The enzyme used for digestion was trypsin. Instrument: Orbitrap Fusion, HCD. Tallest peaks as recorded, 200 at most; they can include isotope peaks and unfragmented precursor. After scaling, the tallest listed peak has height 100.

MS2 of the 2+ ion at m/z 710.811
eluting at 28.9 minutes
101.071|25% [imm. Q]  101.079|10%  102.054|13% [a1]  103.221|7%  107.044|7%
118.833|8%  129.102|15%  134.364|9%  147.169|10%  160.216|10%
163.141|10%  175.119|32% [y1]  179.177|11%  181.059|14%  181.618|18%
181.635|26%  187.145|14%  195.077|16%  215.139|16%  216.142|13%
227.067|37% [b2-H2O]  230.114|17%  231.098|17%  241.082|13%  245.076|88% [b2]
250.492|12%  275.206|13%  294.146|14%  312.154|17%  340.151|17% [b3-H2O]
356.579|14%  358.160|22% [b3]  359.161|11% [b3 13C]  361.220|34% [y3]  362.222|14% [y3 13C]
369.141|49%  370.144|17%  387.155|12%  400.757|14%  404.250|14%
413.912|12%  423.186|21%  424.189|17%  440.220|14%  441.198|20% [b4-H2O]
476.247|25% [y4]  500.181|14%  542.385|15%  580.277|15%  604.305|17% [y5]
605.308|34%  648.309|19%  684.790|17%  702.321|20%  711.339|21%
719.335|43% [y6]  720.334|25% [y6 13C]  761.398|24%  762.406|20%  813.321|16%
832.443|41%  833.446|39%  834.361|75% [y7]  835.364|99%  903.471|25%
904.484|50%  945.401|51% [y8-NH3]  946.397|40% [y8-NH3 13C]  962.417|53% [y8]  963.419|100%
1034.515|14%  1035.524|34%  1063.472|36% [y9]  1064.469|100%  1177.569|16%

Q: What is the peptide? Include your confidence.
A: {"EDLTQDDQDSVR": 0.99}

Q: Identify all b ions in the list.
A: b2 and b3.

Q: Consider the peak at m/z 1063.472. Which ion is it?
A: Ion: y9. m/z: 1063.472. Corresponds to the last 9 residues (TQDDQDSVR), charge 1+.